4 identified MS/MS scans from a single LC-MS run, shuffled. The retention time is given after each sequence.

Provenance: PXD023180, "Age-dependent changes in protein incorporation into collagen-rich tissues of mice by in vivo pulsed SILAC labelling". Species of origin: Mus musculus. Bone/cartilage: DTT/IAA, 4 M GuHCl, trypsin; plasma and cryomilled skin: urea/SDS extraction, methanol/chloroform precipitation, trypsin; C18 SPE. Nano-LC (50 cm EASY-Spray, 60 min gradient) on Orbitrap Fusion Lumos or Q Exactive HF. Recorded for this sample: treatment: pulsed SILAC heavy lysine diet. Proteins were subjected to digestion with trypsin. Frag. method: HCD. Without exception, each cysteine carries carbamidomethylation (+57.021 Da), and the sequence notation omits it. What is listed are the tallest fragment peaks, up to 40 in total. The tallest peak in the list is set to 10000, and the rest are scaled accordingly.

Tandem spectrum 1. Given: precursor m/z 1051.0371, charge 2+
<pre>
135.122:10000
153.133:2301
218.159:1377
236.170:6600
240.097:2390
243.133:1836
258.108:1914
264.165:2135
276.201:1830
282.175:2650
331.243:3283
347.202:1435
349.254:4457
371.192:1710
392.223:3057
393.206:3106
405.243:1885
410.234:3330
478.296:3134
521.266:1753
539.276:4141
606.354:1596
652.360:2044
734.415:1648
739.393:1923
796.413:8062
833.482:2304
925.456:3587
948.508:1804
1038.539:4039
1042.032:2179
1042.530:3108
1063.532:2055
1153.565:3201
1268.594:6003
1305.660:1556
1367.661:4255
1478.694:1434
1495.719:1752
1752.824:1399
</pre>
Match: TK[Label:13C(6)]LEQQVDDLEGSLEQEK[Label:13C(6)]
Match confidence: 99%
What each peak is: 135.122: y1-18, 153.133: y1, 218.159: b2-18, 236.170: b2, 240.097: int EQ-18, 243.133: int LE, 258.108: int EQ, 264.165: y2-18, 282.175: y2, 331.243: b3-18, 349.254: b3, 371.192: int LEQ, 392.223: y3-18, 393.206: y3-17, 410.234: y3, 478.296: b4, 521.266: y4-18, 539.276: y4, 606.354: b5, 652.360: y5, 734.415: b6, 739.393: y6, 796.413: y7, 833.482: b7, 925.456: y8, 948.508: b8, 1038.539: y9, 1042.032: precursor-18^2, 1042.530: precursor-17^2, 1063.532: b9, 1153.565: y10, 1268.594: y11, 1305.660: b11, 1367.661: y12, 1478.694: y13-17, 1495.719: y13, 1752.824: y15
tR = 46.7 min

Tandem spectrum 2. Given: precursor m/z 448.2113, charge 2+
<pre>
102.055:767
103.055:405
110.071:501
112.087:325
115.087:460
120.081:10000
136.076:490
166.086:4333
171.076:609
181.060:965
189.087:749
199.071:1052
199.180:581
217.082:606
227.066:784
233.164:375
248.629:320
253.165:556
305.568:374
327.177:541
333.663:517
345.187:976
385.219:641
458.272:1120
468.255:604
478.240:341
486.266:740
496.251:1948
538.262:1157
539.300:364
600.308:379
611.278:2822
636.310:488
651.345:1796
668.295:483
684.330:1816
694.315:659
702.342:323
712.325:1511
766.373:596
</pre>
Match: EDLRDTF
Match confidence: 98%
What each peak is: 102.055: a1, 112.087: immonium R-17, 120.081: immonium F, 166.086: y1, 217.082: a2, 227.066: b2-18, 248.629: b4-18^2, 385.219: int DLR, 486.266: int LRDT, 496.251: b4-18, 538.262: y4, 611.278: b5-18, 651.345: y5, 712.325: b6-18, 766.373: y6
tR = 40.0 min

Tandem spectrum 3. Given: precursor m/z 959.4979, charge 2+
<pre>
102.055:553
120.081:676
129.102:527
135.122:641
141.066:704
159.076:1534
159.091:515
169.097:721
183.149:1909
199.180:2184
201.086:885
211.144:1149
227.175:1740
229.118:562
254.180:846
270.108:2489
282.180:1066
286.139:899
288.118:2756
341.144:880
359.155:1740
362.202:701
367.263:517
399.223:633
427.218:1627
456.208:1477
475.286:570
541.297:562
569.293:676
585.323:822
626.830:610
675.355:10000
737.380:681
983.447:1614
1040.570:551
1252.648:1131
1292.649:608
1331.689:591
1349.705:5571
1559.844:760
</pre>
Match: ASEAPLPPDSLNIMDITK[Label:13C(6)]
Match confidence: 99%
What each peak is: 102.055: immonium E, 135.122: y1-18, 141.066: b2-18, 159.076: b2, 169.097: int AP, 183.149: int PL-28, 201.086: int EA, 211.144: int PL, 229.118: int DI, 254.180: y2, 270.108: b3-18, 282.180: int APL, 288.118: b3, 341.144: b4-18, 359.155: b4, 367.263: y3, 456.208: b5, 541.297: a6, 569.293: b6, 626.830: y11^2, 675.355: y12^2, 1040.570: y9, 1252.648: y11, 1331.689: y12-18, 1349.705: y12, 1559.844: y14
tR = 59.8 min

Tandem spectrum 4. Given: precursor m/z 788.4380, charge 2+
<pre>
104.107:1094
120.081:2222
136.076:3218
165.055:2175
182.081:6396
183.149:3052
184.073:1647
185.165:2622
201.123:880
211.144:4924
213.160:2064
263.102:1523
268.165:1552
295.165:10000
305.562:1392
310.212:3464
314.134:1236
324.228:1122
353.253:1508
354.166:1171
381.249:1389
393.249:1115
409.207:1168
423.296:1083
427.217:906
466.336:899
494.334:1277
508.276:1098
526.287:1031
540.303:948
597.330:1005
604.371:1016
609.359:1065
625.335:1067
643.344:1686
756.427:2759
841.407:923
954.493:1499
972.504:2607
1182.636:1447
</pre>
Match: FDLGPLLSEPLVLY
Match confidence: 99%
What each peak is: 120.081: immonium F, 136.076: immonium Y, 182.081: y1, 183.149: int PL-28, 185.165: int LV-28, 201.123: int LS, 211.144: int PL, 213.160: int LV, 263.102: b2, 268.165: int LGP, 295.165: y2, 310.212: int PLV, 314.134: int SEP, 324.228: int PLL, 381.249: int LGPL, 423.296: int PLVL, 427.217: int LSEP, 540.303: int PLLSE, 604.371: y5, 625.335: b6-18, 643.344: b6, 756.427: b7, 954.493: b9-18, 972.504: b9, 1182.636: b11
tR = 79.0 min